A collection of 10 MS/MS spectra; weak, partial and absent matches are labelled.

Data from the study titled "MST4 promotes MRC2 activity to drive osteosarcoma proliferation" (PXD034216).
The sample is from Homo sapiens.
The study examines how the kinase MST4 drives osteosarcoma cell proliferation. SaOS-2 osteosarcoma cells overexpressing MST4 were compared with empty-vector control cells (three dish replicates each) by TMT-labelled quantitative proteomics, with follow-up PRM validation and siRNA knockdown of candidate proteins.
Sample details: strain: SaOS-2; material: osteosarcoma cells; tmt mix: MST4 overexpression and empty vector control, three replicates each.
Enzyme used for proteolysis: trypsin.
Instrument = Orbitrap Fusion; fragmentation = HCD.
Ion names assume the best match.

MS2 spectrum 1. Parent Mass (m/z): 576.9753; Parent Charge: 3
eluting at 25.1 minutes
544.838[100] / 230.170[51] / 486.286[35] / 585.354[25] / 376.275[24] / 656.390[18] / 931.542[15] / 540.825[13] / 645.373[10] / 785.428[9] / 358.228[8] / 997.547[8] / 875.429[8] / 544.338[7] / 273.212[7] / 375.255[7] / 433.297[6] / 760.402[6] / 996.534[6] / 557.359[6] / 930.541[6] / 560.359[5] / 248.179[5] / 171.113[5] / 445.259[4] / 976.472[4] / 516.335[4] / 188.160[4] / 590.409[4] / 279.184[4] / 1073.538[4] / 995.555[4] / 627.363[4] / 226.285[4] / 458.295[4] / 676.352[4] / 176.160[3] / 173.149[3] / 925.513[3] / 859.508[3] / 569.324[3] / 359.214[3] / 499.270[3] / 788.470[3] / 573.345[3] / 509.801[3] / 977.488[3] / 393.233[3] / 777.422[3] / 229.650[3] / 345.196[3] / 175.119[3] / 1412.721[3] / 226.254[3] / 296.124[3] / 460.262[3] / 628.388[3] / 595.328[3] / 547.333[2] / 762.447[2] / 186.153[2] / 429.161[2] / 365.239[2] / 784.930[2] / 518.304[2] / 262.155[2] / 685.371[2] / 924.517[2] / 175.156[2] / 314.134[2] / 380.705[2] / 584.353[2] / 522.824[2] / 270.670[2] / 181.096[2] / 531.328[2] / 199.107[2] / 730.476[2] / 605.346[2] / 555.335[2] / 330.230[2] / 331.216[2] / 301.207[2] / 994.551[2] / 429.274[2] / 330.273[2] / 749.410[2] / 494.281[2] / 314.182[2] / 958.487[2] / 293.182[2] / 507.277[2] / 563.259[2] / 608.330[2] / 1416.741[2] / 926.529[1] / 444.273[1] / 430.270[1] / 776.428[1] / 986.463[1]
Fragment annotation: {"y1 +K[TMT6plex]": 376.275, "y2 +G": 433.297, "y3 +T[Dehydrated]": 516.335, "y4 +E": 645.373, "y5 +D": 760.402, "y5 2+": 380.705, "y6 +D": 875.429, "y7 +T": 976.472, "y8 +P": 1073.538, "b1 +[TMT6plex]-Q": 358.228, "b2 +Q": 486.286, "b3 +V": 585.354, "b4 +A": 656.390, "y4-H2O": 627.363, "a1": 330.230, "a2": 458.295, "a3": 557.359, "int. PTD-H2O": 296.124, "int. PTD": 314.134, "int. PTDD": 429.161, "whole tag": 230.170}
Possible sequences:
- [TMT6plex]-QQVAPTDDET[Dehydrated]GK[TMT6plex] 85%
Formula: C68[13C]8H123N17[15N]2O26; Monoisotopic mass: 1727.9096 Da; Source protein: Spectrin alpha chain, non-erythrocytic 1 (SPTAN1, Q13813); Position in protein: 958-969; Neutral mass: 1727.904 Da

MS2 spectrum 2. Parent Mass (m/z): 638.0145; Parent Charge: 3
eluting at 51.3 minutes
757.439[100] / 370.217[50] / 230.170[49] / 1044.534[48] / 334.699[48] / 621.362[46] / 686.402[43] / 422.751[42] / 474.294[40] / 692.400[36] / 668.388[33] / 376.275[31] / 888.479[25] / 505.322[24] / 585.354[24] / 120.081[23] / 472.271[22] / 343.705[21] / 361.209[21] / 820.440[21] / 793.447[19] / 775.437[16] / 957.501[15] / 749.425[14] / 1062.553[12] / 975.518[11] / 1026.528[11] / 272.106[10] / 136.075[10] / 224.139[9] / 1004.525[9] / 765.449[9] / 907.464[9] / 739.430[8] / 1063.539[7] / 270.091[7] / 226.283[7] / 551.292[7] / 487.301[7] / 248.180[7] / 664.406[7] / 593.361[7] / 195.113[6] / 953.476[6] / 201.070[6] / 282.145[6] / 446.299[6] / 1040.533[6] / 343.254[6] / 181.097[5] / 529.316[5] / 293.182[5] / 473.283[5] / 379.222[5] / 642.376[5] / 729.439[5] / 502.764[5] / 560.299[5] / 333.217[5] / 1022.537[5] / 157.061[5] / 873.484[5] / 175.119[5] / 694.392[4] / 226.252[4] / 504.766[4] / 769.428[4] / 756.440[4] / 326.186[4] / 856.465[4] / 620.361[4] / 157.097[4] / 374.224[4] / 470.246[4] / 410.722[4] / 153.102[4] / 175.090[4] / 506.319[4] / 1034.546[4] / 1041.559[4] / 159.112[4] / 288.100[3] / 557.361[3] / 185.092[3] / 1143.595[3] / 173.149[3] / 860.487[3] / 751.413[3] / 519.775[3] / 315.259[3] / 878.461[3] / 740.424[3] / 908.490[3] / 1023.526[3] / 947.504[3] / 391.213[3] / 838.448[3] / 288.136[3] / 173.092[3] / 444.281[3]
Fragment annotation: {"y1 +K[TMT6plex]": 376.275, "y2 +E": 505.322, "y3 +Y": 668.388, "y3 2+": 334.699, "y4 +T": 769.428, "y5 +S": 856.465, "y7 +PS[Dehydrated]": 1022.537, "y8 2+ +P": 560.299, "b1 +[TMT6plex]-M": 361.209, "b2 +L": 474.294, "b3 +F": 621.362, "b4 +A": 692.400, "b5 +T": 793.447, "b9": 1143.595, "y2-H2O": 487.301, "y3-NH3 2+": 326.186, "y4-H2O": 751.413, "y5-H2O": 838.448, "y6-H2O": 907.464, "y7-H2O": 1004.525, "y7-H2O 2+": 502.764, "y8-H2O 2+": 551.292, "b5-H2O": 775.437, "a1": 333.217, "a2": 446.299, "a3": 593.361, "a4": 664.406, "a5": 765.449, "immonium F": 120.081, "immonium Y": 136.075, "whole tag": 230.170}
Possible sequences:
- [TMT6plex]-MLFATPPS[Dehydrated]STYEK[TMT6plex] 55%
- [TMT6plex]-MLFATPPSS[Dehydrated]TYEK[TMT6plex] 30%
The fragments leave the site open.
Source protein: Regulator of microtubule dynamics protein 1 (RMDN1, Q96DB5); Position in protein: 231-243; Neutral mass: 1911.022 Da

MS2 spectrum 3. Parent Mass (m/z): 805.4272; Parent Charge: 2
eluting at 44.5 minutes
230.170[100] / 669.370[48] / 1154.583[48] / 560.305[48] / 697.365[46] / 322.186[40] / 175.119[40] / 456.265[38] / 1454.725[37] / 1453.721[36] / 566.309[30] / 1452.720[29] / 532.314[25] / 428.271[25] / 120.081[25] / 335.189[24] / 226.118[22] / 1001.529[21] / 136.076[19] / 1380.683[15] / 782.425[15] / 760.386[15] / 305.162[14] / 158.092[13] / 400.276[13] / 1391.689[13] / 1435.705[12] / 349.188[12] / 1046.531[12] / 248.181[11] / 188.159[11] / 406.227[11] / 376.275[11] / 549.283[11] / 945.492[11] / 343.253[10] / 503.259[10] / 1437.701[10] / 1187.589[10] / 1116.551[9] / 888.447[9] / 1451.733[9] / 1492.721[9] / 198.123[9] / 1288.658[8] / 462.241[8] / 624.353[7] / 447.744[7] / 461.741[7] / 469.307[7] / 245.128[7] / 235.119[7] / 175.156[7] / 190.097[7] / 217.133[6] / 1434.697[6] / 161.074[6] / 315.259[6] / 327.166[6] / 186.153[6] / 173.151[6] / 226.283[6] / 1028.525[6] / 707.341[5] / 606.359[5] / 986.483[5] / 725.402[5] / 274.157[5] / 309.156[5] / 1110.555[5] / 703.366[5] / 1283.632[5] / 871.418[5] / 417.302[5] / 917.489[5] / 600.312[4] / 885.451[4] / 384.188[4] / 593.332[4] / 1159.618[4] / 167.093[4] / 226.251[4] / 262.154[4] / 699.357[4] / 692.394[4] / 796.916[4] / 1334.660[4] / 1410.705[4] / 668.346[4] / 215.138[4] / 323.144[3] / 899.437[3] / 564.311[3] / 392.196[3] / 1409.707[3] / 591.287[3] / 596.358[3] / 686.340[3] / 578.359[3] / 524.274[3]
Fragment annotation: {"y1 +R": 175.119, "y2 +F": 322.186, "y4 +LE": 564.311, "y7 +GYT": 885.451, "y8 +T": 986.483, "y10 +PA": 1154.583, "y11 +E": 1283.632, "b2 +[TMT6plex]-PE": 456.265, "b4 +PA": 624.353, "b5 +T": 725.402, "b6 +G": 782.425, "b7 +Y": 945.492, "b8 +T": 1046.531, "b9 +L": 1159.618, "b10 +E": 1288.658, "y1-NH3": 158.092, "y2-NH3": 305.162, "b8-H2O": 1028.525, "a2": 428.271, "a4": 596.358, "a7": 917.489, "parent-NH3 2+": 796.916, "int. PATG": 327.166, "immonium F": 120.081, "immonium Y": 136.076, "whole tag": 230.170}
Possible sequences:
- [TMT6plex]-PEPATGYTLEFR 99%
Formula: C71[13C]4H113N16[15N]O22; Monoisotopic mass: 1608.8351 Da; Source protein: Fascin (FSCN1, Q16658); Position in protein: 206-217; Neutral mass: 1608.840 Da

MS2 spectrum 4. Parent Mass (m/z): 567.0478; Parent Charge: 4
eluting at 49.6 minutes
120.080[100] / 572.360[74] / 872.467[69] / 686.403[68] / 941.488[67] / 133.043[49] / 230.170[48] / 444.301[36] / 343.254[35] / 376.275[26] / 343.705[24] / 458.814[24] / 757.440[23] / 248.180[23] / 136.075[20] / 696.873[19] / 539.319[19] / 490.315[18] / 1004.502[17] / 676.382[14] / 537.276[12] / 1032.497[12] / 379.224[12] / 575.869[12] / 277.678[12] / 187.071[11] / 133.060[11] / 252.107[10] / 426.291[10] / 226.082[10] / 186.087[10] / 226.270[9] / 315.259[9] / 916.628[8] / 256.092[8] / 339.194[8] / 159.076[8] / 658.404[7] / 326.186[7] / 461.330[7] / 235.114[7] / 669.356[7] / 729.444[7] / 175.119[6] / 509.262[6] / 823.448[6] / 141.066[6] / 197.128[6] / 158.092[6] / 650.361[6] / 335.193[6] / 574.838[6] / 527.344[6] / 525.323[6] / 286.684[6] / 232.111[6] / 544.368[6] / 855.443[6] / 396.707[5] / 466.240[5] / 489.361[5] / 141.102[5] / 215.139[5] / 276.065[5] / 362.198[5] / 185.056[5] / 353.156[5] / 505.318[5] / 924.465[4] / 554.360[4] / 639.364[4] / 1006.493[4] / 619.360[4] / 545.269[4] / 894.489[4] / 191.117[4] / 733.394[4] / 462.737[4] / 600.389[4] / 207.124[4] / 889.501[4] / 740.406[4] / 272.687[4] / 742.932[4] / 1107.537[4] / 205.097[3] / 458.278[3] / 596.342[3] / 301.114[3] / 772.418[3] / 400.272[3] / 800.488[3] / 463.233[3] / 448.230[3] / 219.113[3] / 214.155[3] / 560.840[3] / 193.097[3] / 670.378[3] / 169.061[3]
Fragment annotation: {"y1 +K[TMT6plex]": 376.275, "y2 +N": 490.315, "y3 +E": 619.360, "y4 +G": 676.382, "y5 +F": 823.448, "y6 +A": 894.489, "b2 +NH": 252.107, "b3 +T": 353.156, "b4 +L": 466.240, "b5 +A": 537.276, "b6 +L": 650.361, "b4-H2O": 448.230, "b7-H2O": 733.394, "b11-H2O": 1107.537, "immonium F": 120.080, "whole tag": 230.170}
Possible sequences:
- NHTLALTETGSVFAFGENK[TMT6plex] 99%
Formula: C98[13C]4H158N25[15N]O32; Monoisotopic mass: 2264.1640 Da; Source protein: Protein RCC2 (RCC2, Q9P258); Position in protein: 212-230; Neutral mass: 2264.162 Da

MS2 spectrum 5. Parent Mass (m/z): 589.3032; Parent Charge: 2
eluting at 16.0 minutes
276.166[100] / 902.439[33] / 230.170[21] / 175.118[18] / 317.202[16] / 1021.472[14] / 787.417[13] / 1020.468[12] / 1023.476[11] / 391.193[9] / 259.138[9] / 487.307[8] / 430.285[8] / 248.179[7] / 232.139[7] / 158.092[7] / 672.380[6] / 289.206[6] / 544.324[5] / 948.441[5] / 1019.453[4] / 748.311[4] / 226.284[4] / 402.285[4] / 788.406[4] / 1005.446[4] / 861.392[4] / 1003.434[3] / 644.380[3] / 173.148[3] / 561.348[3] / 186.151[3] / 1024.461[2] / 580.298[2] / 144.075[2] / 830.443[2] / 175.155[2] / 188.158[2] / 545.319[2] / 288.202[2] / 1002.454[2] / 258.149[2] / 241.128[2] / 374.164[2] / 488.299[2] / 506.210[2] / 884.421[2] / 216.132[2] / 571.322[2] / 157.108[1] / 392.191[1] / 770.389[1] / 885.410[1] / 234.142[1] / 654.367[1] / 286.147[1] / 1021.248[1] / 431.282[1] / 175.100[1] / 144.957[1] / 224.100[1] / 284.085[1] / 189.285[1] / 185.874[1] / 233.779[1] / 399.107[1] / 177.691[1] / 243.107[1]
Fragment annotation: {"y1 +R": 175.118, "y2 +T": 276.166, "y3 +D": 391.193, "y7": 748.311, "b1 +[TMT6plex]-S": 317.202, "b2 +L": 430.285, "b3 +G": 487.307, "b4 +G": 544.324, "b5 +Q": 672.380, "b6 +D": 787.417, "b7 +D": 902.439, "y1-H2O": 157.108, "y1-NH3": 158.092, "y2-NH3": 259.138, "y3-NH3": 374.164, "b5-H2O": 654.367, "b6-NH3": 770.389, "b7-H2O": 884.421, "b7-NH3": 885.410, "a1": 289.206, "a2": 402.285, "parent-H2O 2+": 580.298, "int. GGQ": 243.107, "whole tag": 230.170}
Possible sequences:
- [TMT6plex]-SLGGQDDTR 99%
Formula: C44[13C]4H81N14[15N]O19; Monoisotopic mass: 1176.5938 Da; Source protein: SH3 and PX domain-containing protein 2B (SH3PXD2B, A1X283); Position in protein: 811-819; Neutral mass: 1176.592 Da

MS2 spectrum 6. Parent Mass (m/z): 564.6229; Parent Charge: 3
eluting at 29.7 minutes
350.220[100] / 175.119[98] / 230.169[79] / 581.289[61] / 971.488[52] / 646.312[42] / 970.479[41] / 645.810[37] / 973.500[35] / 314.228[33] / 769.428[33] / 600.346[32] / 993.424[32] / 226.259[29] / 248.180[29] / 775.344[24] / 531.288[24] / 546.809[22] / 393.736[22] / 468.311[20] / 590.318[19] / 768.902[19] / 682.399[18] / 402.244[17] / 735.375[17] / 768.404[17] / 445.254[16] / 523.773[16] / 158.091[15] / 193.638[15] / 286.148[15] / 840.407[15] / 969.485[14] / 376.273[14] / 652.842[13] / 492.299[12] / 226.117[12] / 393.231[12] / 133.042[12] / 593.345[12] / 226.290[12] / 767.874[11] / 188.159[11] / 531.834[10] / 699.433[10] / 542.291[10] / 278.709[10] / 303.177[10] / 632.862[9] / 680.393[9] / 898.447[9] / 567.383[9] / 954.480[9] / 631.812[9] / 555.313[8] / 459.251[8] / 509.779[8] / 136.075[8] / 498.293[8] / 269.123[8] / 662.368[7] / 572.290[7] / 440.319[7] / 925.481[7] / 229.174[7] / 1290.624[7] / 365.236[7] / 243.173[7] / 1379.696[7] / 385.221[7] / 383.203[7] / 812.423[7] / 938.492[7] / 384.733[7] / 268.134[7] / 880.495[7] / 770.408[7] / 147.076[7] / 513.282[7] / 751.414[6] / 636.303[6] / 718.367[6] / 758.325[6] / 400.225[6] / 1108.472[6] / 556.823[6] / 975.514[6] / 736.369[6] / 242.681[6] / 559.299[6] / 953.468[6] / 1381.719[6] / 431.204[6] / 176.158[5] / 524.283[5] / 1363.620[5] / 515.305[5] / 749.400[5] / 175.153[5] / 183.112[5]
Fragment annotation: {"y1 +R": 175.119, "y2 +Q": 303.177, "y3 +V": 402.244, "y4 +E": 531.288, "y5 +D": 646.312, "y6 +E": 775.344, "y8 +SM": 993.424, "b1 2+ +[TMT6plex]-R": 193.638, "b2 2+ +V": 243.173, "b4 +VD": 699.433, "b4 2+": 350.220, "b5 2+ +S": 393.736, "b6 2+ +M": 459.251, "b7 2+ +E": 523.773, "b8 2+ +D": 581.289, "b9 +E": 1290.624, "b9 2+": 645.810, "y1-NH3": 158.091, "y2-NH3": 286.148, "y3-NH3": 385.221, "y4-H2O": 513.282, "y6-NH3": 758.325, "b2-NH3": 468.311, "b3-NH3": 567.383, "b4-NH3": 682.399, "b5-NH3": 769.428, "b5-H2O 2+": 384.733, "b8-H2O 2+": 572.290, "whole tag": 230.169}
Possible sequences:
- [TMT6plex]-RVVDSMEDEVQR 99%
Formula: C66[13C]4H119N20[15N]O25S; Monoisotopic mass: 1690.8511 Da; Source protein: Phenylalanine--tRNA ligase alpha subunit (FARSA, Q9Y285); Position in protein: 127-138; Neutral mass: 1690.847 Da

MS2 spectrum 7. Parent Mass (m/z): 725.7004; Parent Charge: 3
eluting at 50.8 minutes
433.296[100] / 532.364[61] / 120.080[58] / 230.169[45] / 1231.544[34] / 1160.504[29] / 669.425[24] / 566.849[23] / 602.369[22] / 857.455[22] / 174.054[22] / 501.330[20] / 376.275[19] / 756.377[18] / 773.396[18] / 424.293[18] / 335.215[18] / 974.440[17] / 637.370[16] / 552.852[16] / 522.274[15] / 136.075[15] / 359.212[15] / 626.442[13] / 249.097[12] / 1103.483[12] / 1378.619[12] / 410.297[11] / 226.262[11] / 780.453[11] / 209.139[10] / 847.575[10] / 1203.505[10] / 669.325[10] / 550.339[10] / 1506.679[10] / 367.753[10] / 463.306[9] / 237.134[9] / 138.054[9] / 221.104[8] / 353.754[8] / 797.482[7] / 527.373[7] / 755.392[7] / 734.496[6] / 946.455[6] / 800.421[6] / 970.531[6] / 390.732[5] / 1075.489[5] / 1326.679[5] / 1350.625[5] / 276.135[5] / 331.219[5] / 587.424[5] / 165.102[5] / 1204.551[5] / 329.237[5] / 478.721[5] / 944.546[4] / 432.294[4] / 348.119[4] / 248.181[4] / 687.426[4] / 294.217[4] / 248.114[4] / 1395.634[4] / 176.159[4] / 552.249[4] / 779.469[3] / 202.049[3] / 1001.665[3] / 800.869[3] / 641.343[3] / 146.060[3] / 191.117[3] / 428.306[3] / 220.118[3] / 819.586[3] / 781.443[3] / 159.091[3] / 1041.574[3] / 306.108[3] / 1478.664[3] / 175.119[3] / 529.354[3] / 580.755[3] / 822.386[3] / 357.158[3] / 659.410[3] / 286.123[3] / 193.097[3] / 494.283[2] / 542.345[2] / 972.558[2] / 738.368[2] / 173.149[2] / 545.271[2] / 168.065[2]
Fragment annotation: {"y1 +K[TMT6plex]": 376.275, "y2 +G": 433.296, "y3 +V": 532.364, "y4 +H": 669.425, "y4 2+": 335.215, "y5 +Q": 797.482, "y6 +F": 944.546, "b1 +[TMT6plex]-E": 359.212, "b2 +Y": 522.274, "b4 +FS": 756.377, "b5 +W[Dioxidation]": 974.440, "b6 +E": 1103.483, "b7 +G": 1160.504, "b8 +A": 1231.544, "b9 +F": 1378.619, "b10 +Q": 1506.679, "y5-NH3": 780.453, "y5-NH3 2+": 390.732, "b4-H2O": 738.368, "a1": 331.219, "a2": 494.283, "a3": 641.343, "a6": 1075.489, "a9": 1350.625, "int. HV-CO": 209.139, "int. HV": 237.134, "int. FQ": 276.135, "int. SW[Dioxidation]": 306.108, "int. W[Dioxidation]E": 348.119, "immonium F": 120.080, "immonium Y": 136.075, "immonium W": 159.091, "whole tag": 230.169}
Possible sequences:
- [TMT6plex]-EYFSW[Dioxidation]EGAFQHVGK[TMT6plex] 90%
Formula: C96[13C]8H145N21[15N]2O28; Monoisotopic mass: 2174.0838 Da; Source protein: Elongation factor 1-gamma (EEF1G, P26641); Position in protein: 415-428; Neutral mass: 2174.079 Da

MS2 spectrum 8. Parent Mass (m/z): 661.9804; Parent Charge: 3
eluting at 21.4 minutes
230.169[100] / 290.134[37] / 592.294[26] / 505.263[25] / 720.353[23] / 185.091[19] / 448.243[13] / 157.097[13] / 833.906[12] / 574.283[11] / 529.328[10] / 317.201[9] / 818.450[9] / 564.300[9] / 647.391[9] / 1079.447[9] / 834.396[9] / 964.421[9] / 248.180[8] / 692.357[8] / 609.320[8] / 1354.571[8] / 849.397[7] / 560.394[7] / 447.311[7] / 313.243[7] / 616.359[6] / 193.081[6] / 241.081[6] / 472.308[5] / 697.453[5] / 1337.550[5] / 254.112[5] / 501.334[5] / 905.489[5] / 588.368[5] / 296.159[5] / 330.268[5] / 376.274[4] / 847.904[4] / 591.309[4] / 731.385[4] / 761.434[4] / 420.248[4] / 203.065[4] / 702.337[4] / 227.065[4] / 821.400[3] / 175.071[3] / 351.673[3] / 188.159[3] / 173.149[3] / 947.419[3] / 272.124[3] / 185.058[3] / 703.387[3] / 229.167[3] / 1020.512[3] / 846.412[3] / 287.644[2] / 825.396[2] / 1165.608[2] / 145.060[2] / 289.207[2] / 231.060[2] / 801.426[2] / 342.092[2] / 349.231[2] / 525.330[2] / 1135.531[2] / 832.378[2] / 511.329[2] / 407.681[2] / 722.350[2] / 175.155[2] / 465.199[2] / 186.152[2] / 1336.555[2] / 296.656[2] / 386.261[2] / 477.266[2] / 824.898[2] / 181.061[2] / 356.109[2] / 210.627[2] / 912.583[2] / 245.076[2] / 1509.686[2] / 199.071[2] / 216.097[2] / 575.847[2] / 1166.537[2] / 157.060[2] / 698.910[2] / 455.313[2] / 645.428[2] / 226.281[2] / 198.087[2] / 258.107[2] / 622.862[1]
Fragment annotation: {"y2 +SS": 193.081, "y3 +P": 290.134, "y4 +K[TMT6plex]": 647.391, "y5 +N": 761.434, "y6 +G": 818.450, "y7 +S": 905.489, "y8 +D": 1020.512, "y9 +D": 1135.531, "b1 +[TMT6plex]-S": 317.201, "b2 +M": 448.243, "b3 +G": 505.263, "b4 +S": 592.294, "b5 +Q": 720.353, "b6 +E": 849.397, "b7 +D": 964.421, "b8 +D": 1079.447, "b11 +SGN": 1337.550, "b12 2+ +K[TMT6plex]": 847.904, "y2-H2O": 175.071, "y3-H2O": 272.124, "y6-NH3": 801.426, "b4-H2O": 574.283, "b5-H2O": 702.337, "a1": 289.207, "a2": 420.248, "a3": 477.266, "a4": 564.300, "a5": 692.357, "a6": 821.400, "int. GNK[TMT6plex]": 529.328, "int. SGNK[TMT6plex]": 616.359, "whole tag": 230.169}
Possible sequences:
- [TMT6plex]-SMGSQEDDSGNK[TMT6plex]PSS 99%
Formula: C73[13C]8H132N20[15N]2O33S; Monoisotopic mass: 1982.9257 Da; Source protein: COP9 signalosome complex subunit 3 (COPS3, Q9UNS2); Position in protein: 407-421; Neutral mass: 1982.919 Da

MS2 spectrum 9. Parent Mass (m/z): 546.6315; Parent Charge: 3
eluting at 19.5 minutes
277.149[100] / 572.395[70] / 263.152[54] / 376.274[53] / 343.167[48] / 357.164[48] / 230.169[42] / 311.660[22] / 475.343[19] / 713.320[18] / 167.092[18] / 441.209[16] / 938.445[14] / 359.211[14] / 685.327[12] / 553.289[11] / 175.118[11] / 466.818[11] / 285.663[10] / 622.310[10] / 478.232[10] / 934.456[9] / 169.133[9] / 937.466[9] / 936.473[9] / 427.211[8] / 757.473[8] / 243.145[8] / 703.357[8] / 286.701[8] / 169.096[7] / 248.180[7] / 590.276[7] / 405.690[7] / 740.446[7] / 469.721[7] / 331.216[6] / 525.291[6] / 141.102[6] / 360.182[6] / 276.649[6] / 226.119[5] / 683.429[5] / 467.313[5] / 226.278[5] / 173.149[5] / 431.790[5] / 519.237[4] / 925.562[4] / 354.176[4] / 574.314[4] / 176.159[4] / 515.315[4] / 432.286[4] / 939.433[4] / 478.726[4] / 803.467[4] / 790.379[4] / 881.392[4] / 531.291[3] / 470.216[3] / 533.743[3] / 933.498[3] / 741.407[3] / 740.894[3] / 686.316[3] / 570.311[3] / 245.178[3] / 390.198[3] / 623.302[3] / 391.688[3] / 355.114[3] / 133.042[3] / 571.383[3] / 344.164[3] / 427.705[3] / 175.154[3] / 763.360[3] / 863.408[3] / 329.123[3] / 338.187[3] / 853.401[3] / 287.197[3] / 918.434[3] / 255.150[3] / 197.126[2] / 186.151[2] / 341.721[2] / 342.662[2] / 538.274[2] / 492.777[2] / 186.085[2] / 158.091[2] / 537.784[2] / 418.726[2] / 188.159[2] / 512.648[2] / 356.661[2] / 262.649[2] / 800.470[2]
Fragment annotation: {"y1 +K[TMT6plex]": 376.274, "y2 +V": 475.343, "y3 +P": 572.395, "y3 2+": 286.701, "y5 +GQ": 757.473, "y7 +PA": 925.562, "b1 +[TMT6plex]-E": 359.211, "b2 +H[Carbamidomethyl]": 553.289, "b2 2+": 277.149, "b3 +C[Carbamidomethyl]": 713.320, "b3 2+": 357.164, "b4 2+ +P": 405.690, "b5 2+ +A": 441.209, "b6 2+ +G": 469.721, "b7 2+ +Q": 533.743, "y4-NH3": 683.429, "y5-NH3": 740.446, "b5-H2O": 863.408, "a1": 331.216, "a2": 525.291, "a3": 685.327, "int. PA-CO": 141.102, "int. GQ-CO": 158.091, "int. PA": 169.096, "int. PV-CO": 169.133, "int. GQ": 186.085, "int. PV": 197.126, "int. QP": 226.119, "int. PAGQ": 354.176, "int. H[Carbamidomethyl]C[Carbamidomethyl]": 355.114, "immonium C(cam)": 133.042, "whole tag": 230.169}
Possible sequences:
- [TMT6plex]-EH[Carbamidomethyl]C[Carbamidomethyl]PAGQPVK[TMT6plex] 75%
Neutral mass: 1636.873 Da

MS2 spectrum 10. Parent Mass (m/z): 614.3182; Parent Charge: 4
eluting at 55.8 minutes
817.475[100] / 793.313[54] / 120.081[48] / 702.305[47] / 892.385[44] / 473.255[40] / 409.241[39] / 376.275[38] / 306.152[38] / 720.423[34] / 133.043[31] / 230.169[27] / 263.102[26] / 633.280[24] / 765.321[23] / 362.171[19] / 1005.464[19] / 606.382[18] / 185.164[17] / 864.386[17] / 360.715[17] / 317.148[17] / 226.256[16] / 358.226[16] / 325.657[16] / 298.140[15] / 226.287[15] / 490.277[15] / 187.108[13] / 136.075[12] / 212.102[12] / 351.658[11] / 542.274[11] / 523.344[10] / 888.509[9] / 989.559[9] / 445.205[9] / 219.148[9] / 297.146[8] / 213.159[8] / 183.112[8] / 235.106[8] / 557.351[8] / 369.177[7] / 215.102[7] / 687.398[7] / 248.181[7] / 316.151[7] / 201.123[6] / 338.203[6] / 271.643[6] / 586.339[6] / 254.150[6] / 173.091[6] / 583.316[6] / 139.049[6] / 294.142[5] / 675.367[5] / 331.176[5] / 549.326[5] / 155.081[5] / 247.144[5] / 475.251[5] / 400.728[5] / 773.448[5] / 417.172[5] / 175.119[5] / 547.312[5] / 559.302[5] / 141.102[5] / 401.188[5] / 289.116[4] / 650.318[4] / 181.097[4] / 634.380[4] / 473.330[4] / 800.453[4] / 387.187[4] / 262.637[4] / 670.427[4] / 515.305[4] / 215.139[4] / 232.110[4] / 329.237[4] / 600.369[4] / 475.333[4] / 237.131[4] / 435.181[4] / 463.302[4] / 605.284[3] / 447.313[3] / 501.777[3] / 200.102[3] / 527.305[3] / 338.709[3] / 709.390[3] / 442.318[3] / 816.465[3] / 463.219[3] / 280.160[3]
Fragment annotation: {"y1 +K[TMT6plex]": 376.275, "y2 +F": 523.344, "y3 +T[Dehydrated]": 606.382, "y4 +N": 720.423, "y4 2+": 360.715, "y5 +P": 817.475, "y5 2+": 409.241, "y6 +A": 888.509, "y7 +T": 989.559, "b2 +[TMT6plex]-GA": 358.226, "b3 +D": 473.255, "b4 +C[Carbamidomethyl]": 633.280, "b5 +C[Carbamidomethyl]": 793.313, "b6 +V": 892.385, "b7 +L": 1005.464, "y5-NH3": 800.453, "y5-NH3 2+": 400.728, "a5": 765.321, "a6": 864.386, "int. TA-H2O": 155.081, "int. TA": 173.091, "int. VT-H2O": 183.112, "int. VL-CO": 185.164, "int. DV-CO": 187.108, "int. VT": 201.123, "int. PN": 212.102, "int. VL": 213.159, "int. DV": 215.102, "int. VF-CO": 219.148, "int. FD-CO": 235.106, "int. VF": 247.144, "int. FD": 263.102, "int. DVT-H2O": 298.140, "int. DVT": 316.151, "int. VFD": 362.171, "int. DVTA": 387.187, "int. FDVT": 463.219, "int. LVFD": 475.251, "immonium F": 120.081, "immonium C(cam)": 133.043, "whole tag": 230.169}
Possible sequences:
- [TMT6plex]-GADC[Carbamidomethyl]C[Carbamidomethyl]VLVFDVTAPNT[Dehydrated]FK[TMT6plex] 90%
Formula: C104[13C]8H174N24[15N]2O31S2; Monoisotopic mass: 2453.2489 Da; Source protein: Ras-related protein Rab-7a (RAB7A, P51149); Position in protein: 80-97; Neutral mass: 2453.244 Da